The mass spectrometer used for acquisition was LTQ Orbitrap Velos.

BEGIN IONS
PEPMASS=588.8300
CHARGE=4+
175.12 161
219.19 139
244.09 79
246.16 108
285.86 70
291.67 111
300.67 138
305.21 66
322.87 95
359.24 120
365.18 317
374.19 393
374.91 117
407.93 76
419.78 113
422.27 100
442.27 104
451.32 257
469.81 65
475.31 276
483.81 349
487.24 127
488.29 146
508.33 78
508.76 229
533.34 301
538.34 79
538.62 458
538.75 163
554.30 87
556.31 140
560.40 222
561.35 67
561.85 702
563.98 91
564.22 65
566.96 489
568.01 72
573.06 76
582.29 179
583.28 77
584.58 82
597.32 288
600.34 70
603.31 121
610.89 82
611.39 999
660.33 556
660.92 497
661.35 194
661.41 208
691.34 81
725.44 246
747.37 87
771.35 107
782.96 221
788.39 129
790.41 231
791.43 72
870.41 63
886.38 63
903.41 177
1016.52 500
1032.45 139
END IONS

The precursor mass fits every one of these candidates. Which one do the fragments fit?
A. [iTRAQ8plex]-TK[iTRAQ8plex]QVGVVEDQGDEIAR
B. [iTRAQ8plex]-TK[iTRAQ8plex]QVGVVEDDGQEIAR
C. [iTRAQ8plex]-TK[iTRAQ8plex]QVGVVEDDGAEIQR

Answer: A

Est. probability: 0.99
Annotation: 175.12 is y1, 244.09 is internal DQ, 246.16 is y2, 305.21 is tag ion, 359.24 is y3, 419.78 is b2^2, 483.81 is b3^2, 488.29 is y4, 533.34 is b4^2, 561.85 is b5^2, 584.58 is p-NH3^4, 603.31 is y5, 611.39 is b6^2, 660.33 is y6, 660.92 is b7^2, 725.44 is b8^2, 782.96 is b9^2, 788.39 is y7, 886.38 is y8-NH3, 903.41 is y8, 1032.45 is y9